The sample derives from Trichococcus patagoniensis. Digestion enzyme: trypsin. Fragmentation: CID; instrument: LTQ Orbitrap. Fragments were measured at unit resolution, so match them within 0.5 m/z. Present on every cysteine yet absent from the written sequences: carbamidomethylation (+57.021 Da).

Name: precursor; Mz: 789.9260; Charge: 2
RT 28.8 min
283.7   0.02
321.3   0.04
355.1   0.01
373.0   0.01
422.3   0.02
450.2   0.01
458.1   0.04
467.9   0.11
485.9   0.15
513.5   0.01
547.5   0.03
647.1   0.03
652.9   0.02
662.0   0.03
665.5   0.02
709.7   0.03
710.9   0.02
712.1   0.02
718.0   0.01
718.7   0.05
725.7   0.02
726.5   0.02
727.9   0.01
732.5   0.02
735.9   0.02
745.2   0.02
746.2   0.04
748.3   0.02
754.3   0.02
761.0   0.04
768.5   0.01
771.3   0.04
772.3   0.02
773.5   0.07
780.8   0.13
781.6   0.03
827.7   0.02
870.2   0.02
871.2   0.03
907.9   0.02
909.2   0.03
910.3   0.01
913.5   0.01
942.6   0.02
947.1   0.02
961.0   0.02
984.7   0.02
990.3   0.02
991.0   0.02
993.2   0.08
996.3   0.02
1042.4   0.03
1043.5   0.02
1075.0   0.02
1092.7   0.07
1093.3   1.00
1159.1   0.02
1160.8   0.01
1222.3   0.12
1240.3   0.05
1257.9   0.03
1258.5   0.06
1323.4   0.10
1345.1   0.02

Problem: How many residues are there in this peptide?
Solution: Length: 15 residues.

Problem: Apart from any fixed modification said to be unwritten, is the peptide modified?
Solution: No modification to report.

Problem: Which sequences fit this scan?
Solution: AALTEPSYVQVVSSK
Chance of being right: 99%

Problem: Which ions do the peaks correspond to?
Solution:
458.1 → a(5)+
467.9 → b(5)-H2O+
485.9 → b(5)+
647.1 → y(6)+
662.0 → y(12)++
718.7 → y(13)++
746.2 → y(7)+
780.8 → precursor-H2O++
909.2 → y(8)+
910.3 → y(8)+ iso1
1042.4 → b(10)-H2O+
1043.5 → b(10)-H2O+ iso1
1093.3 → y(10)+
1222.3 → y(11)+
1240.3 → b(12)-H2O+
1258.5 → b(12)+
1323.4 → y(12)+

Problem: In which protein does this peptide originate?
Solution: N-acetylmuramoyl-L-alanine amidase (C8U37_102149, A0A2T5IQF5), residues 457 to 471.

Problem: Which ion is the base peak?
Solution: The ion observed at m/z 1093.3 is y(10)+. It represents the last 10 residues (PSYVQVVSSK), charge 1+.

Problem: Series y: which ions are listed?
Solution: y6, y7, y8, y10, y11, y12 and y13.